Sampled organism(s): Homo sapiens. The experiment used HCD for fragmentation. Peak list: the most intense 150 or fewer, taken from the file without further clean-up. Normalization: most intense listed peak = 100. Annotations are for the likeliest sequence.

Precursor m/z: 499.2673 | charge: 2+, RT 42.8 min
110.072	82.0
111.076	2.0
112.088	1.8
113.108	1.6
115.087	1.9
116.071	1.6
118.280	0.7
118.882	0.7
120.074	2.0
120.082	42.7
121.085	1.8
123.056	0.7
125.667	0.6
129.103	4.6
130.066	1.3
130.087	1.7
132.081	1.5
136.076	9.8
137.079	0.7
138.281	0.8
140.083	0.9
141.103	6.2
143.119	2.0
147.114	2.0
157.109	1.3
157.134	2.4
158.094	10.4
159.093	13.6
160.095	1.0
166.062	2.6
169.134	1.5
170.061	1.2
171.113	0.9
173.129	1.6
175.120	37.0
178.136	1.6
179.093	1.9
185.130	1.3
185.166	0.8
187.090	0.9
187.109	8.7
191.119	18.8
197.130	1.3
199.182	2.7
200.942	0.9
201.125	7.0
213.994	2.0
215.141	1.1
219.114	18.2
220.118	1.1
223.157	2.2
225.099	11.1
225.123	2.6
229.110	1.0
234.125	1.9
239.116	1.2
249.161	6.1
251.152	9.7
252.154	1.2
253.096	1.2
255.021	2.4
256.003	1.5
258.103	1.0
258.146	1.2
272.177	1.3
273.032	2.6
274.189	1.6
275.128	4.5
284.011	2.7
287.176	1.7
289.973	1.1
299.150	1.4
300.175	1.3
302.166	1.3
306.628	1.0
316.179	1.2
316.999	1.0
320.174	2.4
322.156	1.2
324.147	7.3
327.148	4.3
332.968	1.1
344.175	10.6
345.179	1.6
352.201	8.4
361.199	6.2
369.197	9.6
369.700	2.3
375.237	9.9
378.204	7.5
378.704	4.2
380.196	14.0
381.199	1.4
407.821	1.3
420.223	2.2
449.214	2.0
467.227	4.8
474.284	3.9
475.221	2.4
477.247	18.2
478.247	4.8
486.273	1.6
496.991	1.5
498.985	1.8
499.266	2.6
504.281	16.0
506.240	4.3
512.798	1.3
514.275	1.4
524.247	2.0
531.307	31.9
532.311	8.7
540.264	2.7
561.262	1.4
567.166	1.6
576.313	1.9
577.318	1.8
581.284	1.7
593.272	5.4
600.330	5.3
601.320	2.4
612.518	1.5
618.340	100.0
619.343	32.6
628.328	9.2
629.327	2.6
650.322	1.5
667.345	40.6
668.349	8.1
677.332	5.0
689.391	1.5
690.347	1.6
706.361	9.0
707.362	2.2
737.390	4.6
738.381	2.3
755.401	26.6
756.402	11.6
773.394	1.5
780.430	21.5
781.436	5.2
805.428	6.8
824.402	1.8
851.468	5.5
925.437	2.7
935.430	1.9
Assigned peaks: 175.120 y1, 361.199 y2, 474.284 y3, 531.307 y4, 618.340 y5, 755.401 y6, 378.204 y6++, 380.196 b3, 467.227 b4, 524.247 b5, 157.109 y1-H2O, 158.094 y1-NH3, 344.175 y2-NH3, 600.330 y5-H2O, 737.390 y6-H2O, 369.197 y6-H2O++, 225.123 b2-H2O, 449.214 b4-H2O, 506.240 b5-H2O, 215.141 a2, 352.201 a3, 499.266 parent++, 143.119 GL-CO internal, 171.113 GL internal, 223.157 LH-CO internal, 225.099 HS internal, 251.152 LH internal, 258.146 SGL internal, 272.177 LW-CO internal, 300.175 LW internal, 110.072 immonium H, 112.088 immonium R-NH3, 159.093 immonium W, 111.076 immonium H isotope, 160.095 immonium W isotope, 252.154 LH internal isotope, 345.179 y2-NH3 isotope, 369.700 y6-H2O++ isotope, 378.704 y6++ isotope, 381.199 b3 isotope, 532.311 y4 isotope, 619.343 y5 isotope, 756.402 y6 isotope
Ranked matches:
1. [Acetyl]-SLHSGLWR (99%)
Modifications: acetylation on the N-terminus | Chemical formula: C45H68N14O12 | Intensity explained: 53% | Bond coverage: 6 of 7